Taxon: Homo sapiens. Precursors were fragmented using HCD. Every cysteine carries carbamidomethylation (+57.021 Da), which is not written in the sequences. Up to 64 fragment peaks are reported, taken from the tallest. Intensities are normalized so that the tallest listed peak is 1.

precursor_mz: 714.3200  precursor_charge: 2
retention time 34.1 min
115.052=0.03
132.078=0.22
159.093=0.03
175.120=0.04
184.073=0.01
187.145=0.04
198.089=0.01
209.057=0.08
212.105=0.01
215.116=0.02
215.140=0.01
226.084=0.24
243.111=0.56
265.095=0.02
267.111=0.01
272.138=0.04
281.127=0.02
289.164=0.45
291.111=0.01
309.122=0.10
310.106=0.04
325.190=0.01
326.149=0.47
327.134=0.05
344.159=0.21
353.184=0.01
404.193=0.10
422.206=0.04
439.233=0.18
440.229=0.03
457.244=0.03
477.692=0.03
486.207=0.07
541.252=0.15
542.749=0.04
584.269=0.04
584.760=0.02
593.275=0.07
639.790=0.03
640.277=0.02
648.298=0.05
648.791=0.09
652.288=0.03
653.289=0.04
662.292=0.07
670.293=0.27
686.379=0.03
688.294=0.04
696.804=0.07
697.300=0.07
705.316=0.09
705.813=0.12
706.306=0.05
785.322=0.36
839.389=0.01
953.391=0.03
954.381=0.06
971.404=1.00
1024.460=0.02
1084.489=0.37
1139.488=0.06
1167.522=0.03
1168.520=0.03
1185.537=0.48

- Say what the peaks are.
  - immonium W, 159.093
- y1, 175.120
- int TI-CO, 187.145
- a2, 215.116
- int TI, 215.140
- b2-NH3, 226.084
- b2, 243.111
- int EH, 267.111
- y2-NH3, 272.138
- y2, 289.164
- b3-H2O, 326.149
- b3-NH3, 327.134
- b3, 344.159
- y3, 404.193
- b4-H2O, 439.233
- b4, 457.244
- y7-NH3++, 477.692
- y7++, 486.207
- y4, 541.252
- y8++, 542.749
- y9-H2O++, 584.269
- y9-NH3++, 584.760
- y9++, 593.275
- y10-H2O++, 648.298
- y10-NH3++, 648.791
- y5-H2O, 652.288
- y5, 670.293
- precursor-H2O++, 705.316
- precursor-NH3++, 705.813
- y6, 785.322
- y7-H2O, 953.391
- y7-NH3, 954.381
- y7, 971.404
- b8, 1024.460
- y8, 1084.489
- b9, 1139.488
- y9-H2O, 1167.522
- y9-NH3, 1168.520
- y9, 1185.537

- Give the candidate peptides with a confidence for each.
  NQTIWDEHDNR
Estimated confidence: high

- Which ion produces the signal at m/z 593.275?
  The peak at m/z 593.275 belongs to y9++, i.e. the last 9 residues (TIWDEHDNR), charge 2+.